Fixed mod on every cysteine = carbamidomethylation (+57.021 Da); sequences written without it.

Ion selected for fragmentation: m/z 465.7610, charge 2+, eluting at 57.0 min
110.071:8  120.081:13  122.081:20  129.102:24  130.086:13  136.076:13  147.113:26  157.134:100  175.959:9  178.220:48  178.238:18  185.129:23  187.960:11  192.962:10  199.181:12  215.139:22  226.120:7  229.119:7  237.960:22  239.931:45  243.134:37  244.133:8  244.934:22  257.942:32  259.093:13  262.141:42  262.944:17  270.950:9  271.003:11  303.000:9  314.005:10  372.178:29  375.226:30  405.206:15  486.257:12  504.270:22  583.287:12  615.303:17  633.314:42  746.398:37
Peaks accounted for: 129.102 = y1-H2O; 130.086 = y1-NH3; 147.113 = y1; 157.134 = a2; 185.129 = b2; 215.139 = internal IE-CO; 229.119 = internal LD; 243.134 = internal IE; 244.133 = y2-H2O; 259.093 = internal EE; 262.141 = y2; 372.178 = internal IEE; 375.226 = y3; 486.257 = y4-H2O; 504.270 = y4; 615.303 = y5-H2O; 633.314 = y5; 746.398 = y6
Candidate: ALIEELDK [99%]
PTMs: none
Calculated mass: 929.5070 Da
Precursor mass error: +0.5 ppm
Matched intensity: 58%
Cleavages seen: 6 of 7
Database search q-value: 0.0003
Observed mass: 929.507 Da

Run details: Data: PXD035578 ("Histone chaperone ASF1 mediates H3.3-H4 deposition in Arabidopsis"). Sample: Arabidopsis thaliana. Conditions of this sample: strain: Col-0; method: IP-MS, 140 min gradient, Orbitrap. Digestion: trypsin. The method of fragmentation was HCD.